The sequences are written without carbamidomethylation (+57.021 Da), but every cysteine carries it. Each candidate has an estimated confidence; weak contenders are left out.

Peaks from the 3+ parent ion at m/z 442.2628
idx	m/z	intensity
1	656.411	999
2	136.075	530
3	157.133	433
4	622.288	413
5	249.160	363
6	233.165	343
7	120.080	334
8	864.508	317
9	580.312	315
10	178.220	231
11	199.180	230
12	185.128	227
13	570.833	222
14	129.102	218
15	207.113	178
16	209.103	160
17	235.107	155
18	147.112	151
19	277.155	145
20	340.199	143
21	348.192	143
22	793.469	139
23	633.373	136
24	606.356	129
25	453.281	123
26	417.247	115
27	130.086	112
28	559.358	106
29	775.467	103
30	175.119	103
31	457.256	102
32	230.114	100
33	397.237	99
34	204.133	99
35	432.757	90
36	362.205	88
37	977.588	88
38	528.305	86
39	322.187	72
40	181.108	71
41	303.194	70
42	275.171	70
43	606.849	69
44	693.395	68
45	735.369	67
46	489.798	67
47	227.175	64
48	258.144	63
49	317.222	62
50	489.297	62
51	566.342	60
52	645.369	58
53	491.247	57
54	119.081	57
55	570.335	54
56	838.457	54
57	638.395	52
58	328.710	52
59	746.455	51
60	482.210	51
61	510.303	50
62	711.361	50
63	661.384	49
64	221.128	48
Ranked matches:
#1 LAYIAHPK[GG]LGK (confidence 99%)
Mods: a diglycine remnant of ubiquitin on K8 | Molecular formula: C62H101N17O15 | Backbone bonds with an ion: 10 of 10 | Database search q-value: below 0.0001 | From protein: Large ribosomal subunit protein eL29 (RPL29, P47914) | Location: 96-106 | Organism: Homo sapiens | Neutral mass: 1323.767 Da | Stretches of unproven order: none
Ion assignments:
y1-18: 129.102
y1-17: 130.086
immonium Y: 136.075
y1: 147.112
a2: 157.133
internal-AH-28: 181.108
b2: 185.128
y2: 204.133
internal-AY-28: 207.113
internal-AH: 209.103
internal-AY: 235.107
internal-YI-28: 249.160
internal-YI: 277.155
y3: 317.222
internal-IAH: 322.187
y5^2: 328.710
internal-PK[GG]: 340.199
b3: 348.192
y6^2: 397.237
y7^2: 432.757
internal-PK[GG]L: 453.281
y8^2: 489.297
y8^2 isotope: 489.798
internal-PK[GG]LG: 510.303
y4: 559.358
y9^2: 570.833
y10^2: 606.356
y5: 656.411
y6: 793.469
y7: 864.508
y8: 977.588

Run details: Material from Homo sapiens was analysed. Conditions of this sample: strain: HEK293T; material: cells; genotype: mysterin RING finger and ATPase mutant (H4014N/K2426A/K2775A) overexpression; extract: K-ε-GG ubiquitin remnant peptide enrichment. The protease here was trypsin. Mass spectrometer Orbitrap Fusion Lumos, fragmentation HCD.